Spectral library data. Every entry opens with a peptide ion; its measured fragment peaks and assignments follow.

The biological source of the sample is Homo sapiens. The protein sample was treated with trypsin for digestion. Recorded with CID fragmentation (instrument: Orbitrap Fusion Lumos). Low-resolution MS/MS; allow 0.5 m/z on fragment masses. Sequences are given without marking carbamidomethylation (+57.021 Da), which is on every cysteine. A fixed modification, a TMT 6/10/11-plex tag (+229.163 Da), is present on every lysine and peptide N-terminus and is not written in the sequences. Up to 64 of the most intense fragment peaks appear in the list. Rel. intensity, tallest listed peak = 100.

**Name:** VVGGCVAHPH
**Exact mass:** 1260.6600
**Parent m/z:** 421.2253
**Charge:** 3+
M/Z                   relative abundance    Annotation
132.9                 5
156.0                 8                     y1
195.7                 4                     y3++
217.1                 4
231.1                 12                    y4++
235.1                 31                    y2-H2O
236.4                 4
243.2                 4
253.2                 42                    y2
254.1                 4
271.7                 24
280.4                 54                    y5++
306.2                 10
308.2                 4
329.2                 10                    b1
335.1                 7
337.5                 4
351.7                 25                    b5++
354.2                 5
355.6                 27
356.3                 4
359.1                 19
360.8                 19                    y6++
372.2                 16                    y3-H2O
385.0                 4
387.3                 4
389.2                 9                     y7++
390.1                 21                    y3
391.0                 9
400.2                 4                     a2
401.2                 24                    b6++
402.2                 9
405.9                 6
415.1                 15
428.2                 16                    b2
461.1                 100                   y4
462.1                 19                    y4 13C
463.5                 4
472.2                 11
473.1                 8
474.2                 5
485.2                 19                    b3
486.2                 4                     b3 13C
491.4                 12
505.3                 42                    b8++
542.3                 46                    b4
544.0                 23
545.2                 9
546.2                 6
553.9                 9                     b9++
557.8                 10
559.3                 9
560.2                 57                    y5
561.2                 9                     y5 13C
563.0                 9
611.2                 34
612.3                 6
702.4                 63                    b5
703.3                 15                    b5 13C
716.3                 7
717.3                 5
720.3                 4                     y6
801.4                 6                     b6
872.6                 11
Conf.: almost certain

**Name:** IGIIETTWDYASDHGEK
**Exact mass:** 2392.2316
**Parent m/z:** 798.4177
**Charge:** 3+
M/Z                   relative abundance    Annotation
343.1                 8                     b1
350.2                 8                     y4++
376.3                 57                    y1
377.3                 14                    y1 13C
414.2                 10
452.1                 9
469.1                 13
486.2                 79
487.2                 10
489.3                 25
562.3                 23                    y3
568.3                 23                    y8++
582.2                 9
586.3                 15
590.5                 54
599.1                 14
603.3                 8
625.8                 8                     y9++
679.5                 10
690.2                 10
691.2                 9
699.5                 13                    y4
718.4                 20
719.5                 54
720.7                 20
729.6                 13
746.4                 14
751.5                 11
754.3                 25
755.8                 27
765.3                 9
766.4                 13
767.5                 8
768.7                 9
771.7                 13
772.9                 19
776.3                 33
777.9                 10
780.7                 48
781.9                 18
783.1                 8
783.9                 12
786.5                 14
789.5                 40
850.6                 37
859.3                 10
860.4                 12
877.4                 10
901.4                 10                    y6
904.4                 19
905.5                 18
906.7                 20
957.7                 11                    b7
997.7                 53                    y15++
1006.4                37
1007.6                21
1110.8                100
1119.3                19
1220.8                38
1258.7                12                    b9
1438.7                45
1439.7                20
1440.7                14
1441.7                22
Conf.: almost certain

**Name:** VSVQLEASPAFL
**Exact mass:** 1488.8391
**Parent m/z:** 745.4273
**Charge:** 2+
M/Z                   relative abundance    Annotation
256.1                 2
279.2                 5                     y2
288.2                 2
316.2                 9
375.1                 1
376.2                 1
403.2                 4
429.1                 2
443.3                 1
447.2                 43                    y4
448.2                 7                     y4 13C
474.2                 3
478.8                 4
513.2                 3
515.3                 2
516.2                 3                     y5-H2O
522.3                 11
523.0                 2
534.3                 21                    y5
535.3                 2                     y5 13C
561.9                 7
570.8                 4
587.2                 2
597.5                 5
603.1                 1
605.3                 5                     y6
606.4                 74
643.4                 5                     b4
657.0                 2
665.8                 5
667.5                 1
671.0                 6
678.8                 1
680.0                 100
695.8                 2
697.6                 1
711.9                 1
714.3                 1
714.9                 2
716.2                 2
719.3                 1
723.7                 2
725.1                 1
727.6                 8
729.4                 1
734.2                 5
735.5                 1
736.4                 8                     prec-H2O++
737.2                 1
756.5                 6                     b5
757.5                 1                     b5 13C
847.4                 1
885.5                 13                    b6
886.6                 2                     b6 13C
956.6                 33                    b7
957.8                 5
975.5                 1
1025.6                3                     b8-H2O
1042.6                1
1043.8                94
1211.7                9                     b10
1212.8                2                     b10 13C
Conf.: almost certain

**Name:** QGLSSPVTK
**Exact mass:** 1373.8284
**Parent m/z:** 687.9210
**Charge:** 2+
M/Z                   relative abundance    Annotation
230.2                 23
247.2                 4
330.2                 16                    a1
358.2                 35                    b1
359.2                 4                     b1 13C
376.3                 27                    y1
377.3                 3                     y1 13C
415.3                 31                    b2
433.4                 3
477.3                 40                    y2
478.3                 4                     y2 13C
500.4                 23                    a3
501.4                 4
527.6                 3
528.4                 52                    b3
529.3                 7                     b3 13C
574.9                 7
576.4                 5                     y3
585.5                 3
587.4                 6                     a4
597.3                 10                    b4-H2O
609.4                 6
610.7                 6
615.5                 61                    b4
634.2                 9
643.6                 3
656.2                 17
657.3                 6
664.9                 3
666.2                 32
670.1                 12
673.3                 100                   y4
674.4                 23                    y4 13C
675.5                 4
679.3                 57                    prec-H2O++
702.3                 34                    b5
703.4                 5                     b5 13C
760.6                 45                    y5
766.2                 3
829.5                 3                     y6-H2O
846.8                 3
847.6                 65                    y6
848.7                 12                    y6 13C
870.8                 9
898.7                 28                    b7
955.6                 4
960.7                 13                    y7
999.9                 21
1016.8                4
1017.9                77
1129.0                7
1145.7                15
1146.6                6
1199.7                3
1200.8                4
1201.7                3
1202.7                4
1203.9                3
1216.7                17
1217.7                33
1218.7                36
1219.7                45
1220.7                47
1221.9                11
Conf.: almost certain